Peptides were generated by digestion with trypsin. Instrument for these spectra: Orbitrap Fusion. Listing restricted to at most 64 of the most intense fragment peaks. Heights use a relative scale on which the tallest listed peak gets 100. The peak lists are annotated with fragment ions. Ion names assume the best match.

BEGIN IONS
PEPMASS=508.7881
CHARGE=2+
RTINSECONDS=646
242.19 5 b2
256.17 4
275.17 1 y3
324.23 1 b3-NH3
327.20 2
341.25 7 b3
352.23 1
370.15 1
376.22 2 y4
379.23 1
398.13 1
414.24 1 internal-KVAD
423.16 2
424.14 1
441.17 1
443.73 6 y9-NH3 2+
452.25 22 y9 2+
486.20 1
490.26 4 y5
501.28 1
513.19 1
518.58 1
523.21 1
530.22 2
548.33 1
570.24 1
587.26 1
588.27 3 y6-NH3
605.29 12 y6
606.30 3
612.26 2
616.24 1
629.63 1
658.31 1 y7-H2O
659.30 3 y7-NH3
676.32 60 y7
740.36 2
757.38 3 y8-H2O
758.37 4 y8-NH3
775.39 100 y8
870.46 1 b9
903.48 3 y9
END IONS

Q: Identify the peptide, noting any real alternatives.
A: LKVADNTGAK, probability 99%

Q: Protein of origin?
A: Large ribosomal subunit protein uL14 (rplN, A0AA94JPV7, Flavobacterium columnare), residues 8 to 17 (not unique: other genes encoding it, 1).

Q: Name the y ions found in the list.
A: y3, y4, y5, y6, y7, y8 and y9.

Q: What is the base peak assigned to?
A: Assignment for m/z 775.39: y8, i.e. the last 8 residues (VADNTGAK), charge 1+.